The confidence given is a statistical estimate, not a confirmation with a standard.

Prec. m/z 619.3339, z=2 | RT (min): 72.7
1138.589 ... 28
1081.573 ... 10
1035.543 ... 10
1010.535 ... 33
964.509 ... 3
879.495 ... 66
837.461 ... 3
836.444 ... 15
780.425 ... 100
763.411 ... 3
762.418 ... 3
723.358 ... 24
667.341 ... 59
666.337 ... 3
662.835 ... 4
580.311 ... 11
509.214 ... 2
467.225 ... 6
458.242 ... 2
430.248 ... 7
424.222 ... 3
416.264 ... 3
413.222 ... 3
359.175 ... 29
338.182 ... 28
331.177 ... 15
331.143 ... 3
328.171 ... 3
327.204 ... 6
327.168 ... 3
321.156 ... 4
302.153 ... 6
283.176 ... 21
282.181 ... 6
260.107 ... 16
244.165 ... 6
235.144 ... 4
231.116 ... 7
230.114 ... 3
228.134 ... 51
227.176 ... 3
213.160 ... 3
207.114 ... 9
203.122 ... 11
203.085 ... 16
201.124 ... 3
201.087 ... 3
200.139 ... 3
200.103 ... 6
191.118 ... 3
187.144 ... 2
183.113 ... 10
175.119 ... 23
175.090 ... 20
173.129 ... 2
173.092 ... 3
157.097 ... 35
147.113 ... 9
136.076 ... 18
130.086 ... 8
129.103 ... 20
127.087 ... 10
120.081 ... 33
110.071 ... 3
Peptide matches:
1) VGAMVISLEYR (high)
Theoretical neutral mass: 1236.6536 Da; Mass error: -0.3 ppm; Explained intensity: 73%; Taxon: Solanum lycopersicum; Observed mass: 1236.653 Da; Order taken from the database: none
Fragment annotation: 175.119: y1 +R | 338.182: y2 +Y | 467.225: y3 +E | 580.311: y4 +L | 667.341: y5 +S | 780.425: y6 +I | 879.495: y7 +V | 1010.535: y8 +M | 1081.573: y9 +A | 1138.589: y10 +G | 157.097: b2 +VG | 228.134: b3 +A | 359.175: b4 +M | 458.242: b5 +V | 321.156: y2-NH3 | 762.418: y6-H2O | 129.103: a2 | 200.139: a3 | 430.248: a5 | 173.129: internal IS-CO | 175.090: internal AM-CO | 183.113: internal IS-H2O | 201.124: internal IS | 203.085: internal AM | 203.122: internal MV-CO | 213.160: internal VI | 231.116: internal MV | 260.107: internal GAM | 302.153: internal AMV | 136.076: immonium Y

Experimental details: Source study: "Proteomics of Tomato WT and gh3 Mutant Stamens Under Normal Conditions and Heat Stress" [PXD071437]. The sample was sourced from Solanum lycopersicum. Proteomes of tomato Micro-Tom wild type and gh3 mutant stamens are compared. Stamens from 10 mm buds were sampled under normal conditions and after 5 days of heat stress. The design tests genotype and heat effects. Conditions of this sample: strain: Micro-Tom; material: stamens from 10 mm floral buds. The peptides come from proteins digested with trypsin. Tandem mass spectra were obtained on Q Exactive.